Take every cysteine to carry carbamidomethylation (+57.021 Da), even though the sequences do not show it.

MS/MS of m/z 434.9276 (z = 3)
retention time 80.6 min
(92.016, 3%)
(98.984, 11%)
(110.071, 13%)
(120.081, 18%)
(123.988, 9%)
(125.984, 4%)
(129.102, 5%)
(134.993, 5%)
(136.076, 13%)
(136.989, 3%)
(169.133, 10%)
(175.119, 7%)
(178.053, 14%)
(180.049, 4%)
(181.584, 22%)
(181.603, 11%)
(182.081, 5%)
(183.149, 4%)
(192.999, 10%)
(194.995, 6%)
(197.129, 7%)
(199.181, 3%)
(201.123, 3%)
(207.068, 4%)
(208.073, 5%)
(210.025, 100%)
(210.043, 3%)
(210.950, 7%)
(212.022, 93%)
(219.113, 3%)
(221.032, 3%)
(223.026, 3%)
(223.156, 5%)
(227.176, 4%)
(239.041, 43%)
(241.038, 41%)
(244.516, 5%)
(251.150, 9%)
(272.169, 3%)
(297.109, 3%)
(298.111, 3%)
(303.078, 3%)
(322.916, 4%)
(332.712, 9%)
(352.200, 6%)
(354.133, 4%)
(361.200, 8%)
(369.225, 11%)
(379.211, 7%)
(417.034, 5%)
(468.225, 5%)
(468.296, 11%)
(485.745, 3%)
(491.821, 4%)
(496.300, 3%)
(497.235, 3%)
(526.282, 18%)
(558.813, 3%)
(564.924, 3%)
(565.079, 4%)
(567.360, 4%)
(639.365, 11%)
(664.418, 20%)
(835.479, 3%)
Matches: {"HLQFIPVVPPR": "99%"}
Molecular formula: C63H99N17O13
Calculated monoisotopic mass: 1301.7608 Da
Mass error: +0.1 ppm
Explained intensity: 24%
Source protein: Dystroglycan 1 (DAG1, Q14118)
Protein positions: 715-725
Neutral mass: 1301.761 Da
Order taken from the database: H1-L2
Fragment annotation: {"H immonium": 110.07, "F immonium": 120.08, "y1": 175.12, "a2": 223.16, "b2": 251.15, "y2": 272.17, "y6++": 332.71, "y3-NH3": 352.20, "b3-H2O": 361.20, "y3": 369.23, "b3": 379.21, "y4": 468.30, "b4": 526.28, "y5": 567.36, "b5": 639.37, "y6": 664.42, "b7": 835.48}

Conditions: Sample source (organism): Homo sapiens. Recorded for this sample: material: sural nerve tissue, fresh frozen; extract: RIPA buffer then 8 M urea, Bullet Blender; dose: 600 µg tissue. Digestion of the proteins employed trypsin. Acquisition details: instrument Orbitrap Eclipse, fragmentation HCD.